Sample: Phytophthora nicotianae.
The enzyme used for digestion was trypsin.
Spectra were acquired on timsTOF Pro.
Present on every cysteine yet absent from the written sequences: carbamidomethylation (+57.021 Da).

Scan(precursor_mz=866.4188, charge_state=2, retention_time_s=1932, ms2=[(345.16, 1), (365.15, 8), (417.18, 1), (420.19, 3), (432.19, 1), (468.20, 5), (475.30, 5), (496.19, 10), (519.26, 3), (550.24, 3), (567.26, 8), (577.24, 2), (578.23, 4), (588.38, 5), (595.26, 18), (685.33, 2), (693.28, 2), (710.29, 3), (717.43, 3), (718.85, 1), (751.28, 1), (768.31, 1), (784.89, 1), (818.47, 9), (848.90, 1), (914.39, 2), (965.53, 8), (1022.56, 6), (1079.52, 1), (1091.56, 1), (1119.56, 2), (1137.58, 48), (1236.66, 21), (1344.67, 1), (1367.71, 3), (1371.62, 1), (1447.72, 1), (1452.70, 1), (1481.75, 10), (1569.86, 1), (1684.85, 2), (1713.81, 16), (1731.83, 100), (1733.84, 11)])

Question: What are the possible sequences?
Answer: YSNMVN[+0.9840]GFTELNLTK
Conf.: secure
Next best: none close

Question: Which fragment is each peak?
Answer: 475.30 is y4+, 588.38 is y5+ +L, 717.43 is y6+ +E, 818.47 is y7+ +T, 965.53 is y8+ +F, 1022.56 is y9+ +G, 1137.58 is y10+ +N[+0.9840], 1236.66 is y11+ +V, 1367.71 is y12+ +M, 1481.75 is y13+ +N, 784.89 is y14++ +S, 365.15 is b3+ +YSN, 496.19 is b4+ +M, 595.26 is b5+ +V, 710.29 is b6+ +N[+0.9840], 914.39 is b8+ +GF, 1371.62 is b12+, 1119.56 is y10-H2O+, 577.24 is b5-H2O+, 578.23 is b5-NH3+, 468.20 is a4+, 567.26 is a5+, 1731.83 is p+, 345.16 is int. NMV

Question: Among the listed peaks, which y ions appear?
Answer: y4, y5, y6, y7, y8, y9, y10, y11, y12, y13 and y14.